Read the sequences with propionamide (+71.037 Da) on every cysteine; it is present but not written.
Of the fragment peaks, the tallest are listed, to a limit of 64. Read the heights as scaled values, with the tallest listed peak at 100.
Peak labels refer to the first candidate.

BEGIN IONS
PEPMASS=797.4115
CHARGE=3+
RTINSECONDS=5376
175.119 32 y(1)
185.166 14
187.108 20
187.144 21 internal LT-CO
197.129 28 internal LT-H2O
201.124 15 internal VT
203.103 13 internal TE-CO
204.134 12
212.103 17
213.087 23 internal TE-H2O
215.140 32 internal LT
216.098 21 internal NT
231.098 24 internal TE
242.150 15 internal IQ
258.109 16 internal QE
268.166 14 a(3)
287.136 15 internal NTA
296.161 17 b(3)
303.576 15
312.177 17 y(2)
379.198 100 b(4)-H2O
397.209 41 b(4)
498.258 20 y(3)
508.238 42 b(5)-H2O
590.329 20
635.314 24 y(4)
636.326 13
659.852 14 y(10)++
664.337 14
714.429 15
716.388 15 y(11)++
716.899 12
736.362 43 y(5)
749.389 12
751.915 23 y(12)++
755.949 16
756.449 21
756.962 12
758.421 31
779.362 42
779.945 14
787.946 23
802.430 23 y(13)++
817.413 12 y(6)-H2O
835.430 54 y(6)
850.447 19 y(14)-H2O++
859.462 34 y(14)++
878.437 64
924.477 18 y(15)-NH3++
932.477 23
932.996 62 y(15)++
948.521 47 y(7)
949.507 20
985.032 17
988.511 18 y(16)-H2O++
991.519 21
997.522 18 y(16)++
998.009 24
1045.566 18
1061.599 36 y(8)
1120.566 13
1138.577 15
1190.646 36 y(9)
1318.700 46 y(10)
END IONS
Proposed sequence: (-17.03)-QALTEFNTAIQEIIVTHWHR (confidence 99%)
Chemical formula: C109H164N30O31
Theoretical neutral mass: 2389.2179 Da
Mass error: -2.2 ppm
Intensity explained: 66%
Backbone bonds with an ion: 17 of 19
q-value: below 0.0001
From protein: Endoribonuclease LACTB2 (LACTB2, Q1LZ83)
Location: 61-80
Taxon: Bos taurus
Measured neutral mass: 2389.213 Da
Residues whose order the peaks leave open: Q1-L3

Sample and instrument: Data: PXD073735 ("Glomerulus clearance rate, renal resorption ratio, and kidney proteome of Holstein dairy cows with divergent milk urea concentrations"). organism=Bos taurus. Cleaved with trypsin. Data were collected on Q Exactive HF.